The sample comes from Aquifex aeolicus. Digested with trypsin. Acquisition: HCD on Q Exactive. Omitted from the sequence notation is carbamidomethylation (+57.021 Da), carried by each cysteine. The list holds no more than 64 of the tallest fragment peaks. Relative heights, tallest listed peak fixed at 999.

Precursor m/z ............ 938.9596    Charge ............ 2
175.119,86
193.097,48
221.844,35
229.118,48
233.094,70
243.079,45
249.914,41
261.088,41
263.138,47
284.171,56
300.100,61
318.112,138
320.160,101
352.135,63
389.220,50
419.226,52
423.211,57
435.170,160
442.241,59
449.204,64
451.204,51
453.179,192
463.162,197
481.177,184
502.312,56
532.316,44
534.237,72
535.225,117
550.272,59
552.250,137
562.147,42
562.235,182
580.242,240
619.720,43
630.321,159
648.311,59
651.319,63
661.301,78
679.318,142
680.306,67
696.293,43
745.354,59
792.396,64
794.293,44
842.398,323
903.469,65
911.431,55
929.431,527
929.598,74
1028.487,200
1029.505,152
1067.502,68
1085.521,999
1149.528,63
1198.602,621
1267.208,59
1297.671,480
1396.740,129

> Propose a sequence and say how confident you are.
1. EMGYVVIGVSPDSTASHK: confident, 99%

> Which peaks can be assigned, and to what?
233.094 -> a_2+ | 243.079 -> b_2-H2O+ | 261.088 -> b_2+ | 263.138 -> int YV | 284.171 -> y_2+ | 300.100 -> b_3-H2O+ | 318.112 -> b_3+ | 320.160 -> int GYV | 352.135 -> int MGY | 419.226 -> int GYVV | 442.241 -> y_4+ | 451.204 -> int MGYV | 453.179 -> a_4+ | 463.162 -> b_4-H2O+ | 481.177 -> b_4+ | 552.250 -> a_5+ | 562.235 -> b_5-H2O+ | 580.242 -> b_5+ | 630.321 -> y_6+ | 651.319 -> a_6+ | 661.301 -> b_6-H2O+ | 679.318 -> b_6+ | 745.354 -> y_7+ | 792.396 -> b_7+ | 842.398 -> y_8+ | 929.431 -> y_9+ | 1067.502 -> y_11-H2O+ | 1085.521 -> y_11+ | 1198.602 -> y_12+ | 1297.671 -> y_13+ | 1396.740 -> y_14+

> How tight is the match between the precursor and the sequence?
Calculated m/z 938.9591 implies an error of +0.5 ppm.

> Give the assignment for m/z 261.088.
The m/z 261.088 peak is b_2+, meaning the first 2 residues (EM), charge 1+.